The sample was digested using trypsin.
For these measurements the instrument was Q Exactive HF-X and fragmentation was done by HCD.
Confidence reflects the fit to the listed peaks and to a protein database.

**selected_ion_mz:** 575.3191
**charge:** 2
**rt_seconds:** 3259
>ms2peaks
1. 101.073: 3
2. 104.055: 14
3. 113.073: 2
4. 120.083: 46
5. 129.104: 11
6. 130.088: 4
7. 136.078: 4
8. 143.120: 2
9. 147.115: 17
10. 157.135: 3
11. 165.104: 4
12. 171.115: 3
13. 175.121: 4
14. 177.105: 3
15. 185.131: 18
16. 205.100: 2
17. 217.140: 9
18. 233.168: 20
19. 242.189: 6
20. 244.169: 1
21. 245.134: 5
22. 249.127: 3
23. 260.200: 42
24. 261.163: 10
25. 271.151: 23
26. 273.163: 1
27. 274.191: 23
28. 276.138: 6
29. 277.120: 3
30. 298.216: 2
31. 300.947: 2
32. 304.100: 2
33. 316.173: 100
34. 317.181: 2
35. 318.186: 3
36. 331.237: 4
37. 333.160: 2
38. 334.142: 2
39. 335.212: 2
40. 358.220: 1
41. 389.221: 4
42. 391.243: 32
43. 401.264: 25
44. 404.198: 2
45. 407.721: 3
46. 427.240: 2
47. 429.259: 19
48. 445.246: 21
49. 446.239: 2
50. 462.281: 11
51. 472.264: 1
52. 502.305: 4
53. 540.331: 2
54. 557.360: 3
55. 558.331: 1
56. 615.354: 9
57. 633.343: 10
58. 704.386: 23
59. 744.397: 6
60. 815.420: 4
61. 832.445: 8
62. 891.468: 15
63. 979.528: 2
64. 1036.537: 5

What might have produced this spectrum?
LGFQAMIDVR
Confidence in the match: 0.90

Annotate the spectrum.
175.12: y1, 274.19: y2, 389.22: y3, 502.31: y4, 633.34: y5, 317.18: y5(2+), 704.39: y6, 832.45: y7, 1036.54: y9, 171.12: b2, 318.19: b3, 815.42: y7-NH3, 407.72: y7-H2O(2+), 143.12: a2, 316.17: AMI internal, 333.16: GFQ internal, 404.20: GFQA internal, 101.07: imm. Q, 104.06: imm. M, 120.08: imm. F

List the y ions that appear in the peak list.
y1, y2, y3, y4, y5, y6, y7 and y9.